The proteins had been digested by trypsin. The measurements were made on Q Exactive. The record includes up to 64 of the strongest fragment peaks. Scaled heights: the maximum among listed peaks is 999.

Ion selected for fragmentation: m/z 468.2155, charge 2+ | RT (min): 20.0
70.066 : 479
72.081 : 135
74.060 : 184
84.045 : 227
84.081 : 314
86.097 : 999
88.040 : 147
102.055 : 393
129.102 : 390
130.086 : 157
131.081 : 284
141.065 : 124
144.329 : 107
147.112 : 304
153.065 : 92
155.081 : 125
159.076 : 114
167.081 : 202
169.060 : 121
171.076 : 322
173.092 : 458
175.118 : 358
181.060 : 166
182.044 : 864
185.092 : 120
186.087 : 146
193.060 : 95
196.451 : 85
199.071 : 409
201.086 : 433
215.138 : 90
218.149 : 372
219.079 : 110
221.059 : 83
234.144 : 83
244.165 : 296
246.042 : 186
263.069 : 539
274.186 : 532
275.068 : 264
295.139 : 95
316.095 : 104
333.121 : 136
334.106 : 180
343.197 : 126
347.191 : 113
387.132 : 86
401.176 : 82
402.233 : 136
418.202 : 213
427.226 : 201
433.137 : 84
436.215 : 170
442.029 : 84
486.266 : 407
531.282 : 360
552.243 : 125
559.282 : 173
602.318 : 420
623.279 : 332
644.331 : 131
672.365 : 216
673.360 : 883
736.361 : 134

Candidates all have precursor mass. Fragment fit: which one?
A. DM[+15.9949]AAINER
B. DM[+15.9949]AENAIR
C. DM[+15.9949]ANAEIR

A = DM[+15.9949]AAINER. Tally of matched b and y ions: 7 for A, 5 for B and 5 for C.

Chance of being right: 0.99
Identified fragments:
  175.118 y1
  418.202 y3
  531.282 y4
  602.318 y5
  673.360 y6
  263.069 b2
  334.106 b3
  401.176 y3-NH3
  199.071 b2-CH4SO
  316.095 b3-H2O
  387.132 b4-H2O
  88.040 a1
  436.215 parent-CH4SO++
  84.045 immonium E-H2O
  86.097 immonium L/I
  102.055 immonium E